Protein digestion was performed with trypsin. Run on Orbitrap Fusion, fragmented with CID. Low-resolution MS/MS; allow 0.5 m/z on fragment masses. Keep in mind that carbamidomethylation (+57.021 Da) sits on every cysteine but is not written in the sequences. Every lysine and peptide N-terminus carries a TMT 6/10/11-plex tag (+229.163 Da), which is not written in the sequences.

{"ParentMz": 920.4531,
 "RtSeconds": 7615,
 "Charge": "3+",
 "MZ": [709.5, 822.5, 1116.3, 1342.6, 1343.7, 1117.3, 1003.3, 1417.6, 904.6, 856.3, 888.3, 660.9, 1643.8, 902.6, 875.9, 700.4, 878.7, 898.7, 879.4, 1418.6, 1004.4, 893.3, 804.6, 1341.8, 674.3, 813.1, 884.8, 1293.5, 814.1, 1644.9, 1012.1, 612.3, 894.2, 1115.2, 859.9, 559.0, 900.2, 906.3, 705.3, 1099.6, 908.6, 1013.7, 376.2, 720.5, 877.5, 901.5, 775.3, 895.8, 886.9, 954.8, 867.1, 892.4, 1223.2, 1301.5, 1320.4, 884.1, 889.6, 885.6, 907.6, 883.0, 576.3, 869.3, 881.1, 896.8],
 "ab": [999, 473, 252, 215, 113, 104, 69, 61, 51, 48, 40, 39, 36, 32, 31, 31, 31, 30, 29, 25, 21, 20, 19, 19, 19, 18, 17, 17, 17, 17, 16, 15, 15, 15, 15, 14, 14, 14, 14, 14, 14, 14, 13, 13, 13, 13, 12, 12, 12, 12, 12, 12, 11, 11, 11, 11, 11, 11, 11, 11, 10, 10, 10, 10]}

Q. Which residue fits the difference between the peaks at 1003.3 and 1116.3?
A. The two peaks differ by 113.0; this matches leucine or isoleucine (L/I), residue mass 113.1.

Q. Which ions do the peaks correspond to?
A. 709.5 [y12++] | 822.5 [y14++] | 1116.3 [b8+] | 1342.6 [b10+] | 1343.7 [b10+ iso1] | 1117.3 [b8+ iso1] | 1003.3 [b7+] | 1417.6 [y12+] | 888.3 [b6+] | 660.9 [y11++] | 1643.8 [y14+] | 700.4 [y12-H2O++] | 878.7 [y15++] | 1418.6 [y12+ iso1] | 1004.4 [b7+ iso1] | 1644.9 [y14+ iso1]

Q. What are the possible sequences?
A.
#1 SDIETLDIPEPPPNSGYECQLR [0.99]

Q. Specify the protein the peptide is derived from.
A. Ubiquitin domain-containing protein 2 (UBTD2, Q8WUN7), residues 134 to 155.